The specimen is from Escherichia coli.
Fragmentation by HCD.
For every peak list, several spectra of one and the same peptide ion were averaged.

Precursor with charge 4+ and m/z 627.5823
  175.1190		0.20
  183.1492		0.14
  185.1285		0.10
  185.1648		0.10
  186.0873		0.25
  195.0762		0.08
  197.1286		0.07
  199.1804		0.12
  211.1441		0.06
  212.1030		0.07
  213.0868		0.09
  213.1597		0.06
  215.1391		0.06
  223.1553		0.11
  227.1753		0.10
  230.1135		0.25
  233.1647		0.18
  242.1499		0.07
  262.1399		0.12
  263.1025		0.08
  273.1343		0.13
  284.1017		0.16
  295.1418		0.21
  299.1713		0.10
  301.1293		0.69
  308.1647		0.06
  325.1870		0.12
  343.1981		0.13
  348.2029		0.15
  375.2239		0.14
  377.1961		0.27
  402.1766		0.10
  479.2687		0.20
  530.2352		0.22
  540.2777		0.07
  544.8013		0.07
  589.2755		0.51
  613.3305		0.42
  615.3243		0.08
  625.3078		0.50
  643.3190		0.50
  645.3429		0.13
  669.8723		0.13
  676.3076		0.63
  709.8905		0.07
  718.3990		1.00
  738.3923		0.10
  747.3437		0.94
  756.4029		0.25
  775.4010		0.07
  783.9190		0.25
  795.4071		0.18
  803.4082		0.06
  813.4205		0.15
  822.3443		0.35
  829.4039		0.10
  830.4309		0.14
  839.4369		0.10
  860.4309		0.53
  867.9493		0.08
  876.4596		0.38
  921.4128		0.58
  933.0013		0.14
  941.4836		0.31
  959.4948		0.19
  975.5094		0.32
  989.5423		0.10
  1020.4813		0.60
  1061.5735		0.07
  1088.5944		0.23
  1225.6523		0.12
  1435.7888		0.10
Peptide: YHTQLLGQMPLHISLREDLDK (prob. 99%)
Elemental formula: C111H179N31O33S
Calculated mass: 2506.3002 Da
Share of listed intensity explained: 57%
Species: Escherichia coli
Order not fixed by the main ion series: Y1-H2, S14-L15, R16-D18, D20-K21
Fragment matches:
m/z 262.1399: y2
m/z 375.2239: y3
m/z 775.4010: y6
m/z 975.5094: y8
m/z 1088.5944: y9
m/z 544.8013: y9 2+
m/z 1225.6523: y10
m/z 613.3305: y10 2+
m/z 669.8723: y11 2+
m/z 1435.7888: y12
m/z 718.3990: y12 2+
m/z 479.2687: y12 3+
m/z 783.9190: y13 2+
m/z 876.4596: y15 2+
m/z 933.0013: y16 2+
m/z 989.5423: y17 2+
m/z 301.1293: b2
m/z 402.1766: b3
m/z 530.2352: b4
m/z 643.3190: b5
m/z 756.4029: b6
m/z 813.4205: b7
m/z 941.4836: b8
m/z 709.8905: y12-NH3 2+
m/z 839.4369: y14-NH3 2+
m/z 867.9493: y15-NH3 2+
m/z 625.3078: b5-H2O
m/z 738.3923: b6-H2O
m/z 795.4071: b7-H2O
m/z 273.1343: a2
m/z 615.3243: a5
m/z 183.1492: internal-PL-CO
m/z 186.0873: internal-GQ
m/z 199.1804: internal-LL-CO
m/z 211.1441: internal-PL
m/z 212.1030: internal-TQ-H2O
m/z 227.1753: internal-LL
m/z 230.1135: internal-TQ
m/z 242.1499: internal-QL
m/z 299.1713: internal-LGQ
m/z 325.1870: internal-TQL-H2O
m/z 343.1981: internal-TQL
m/z 348.2029: internal-PLH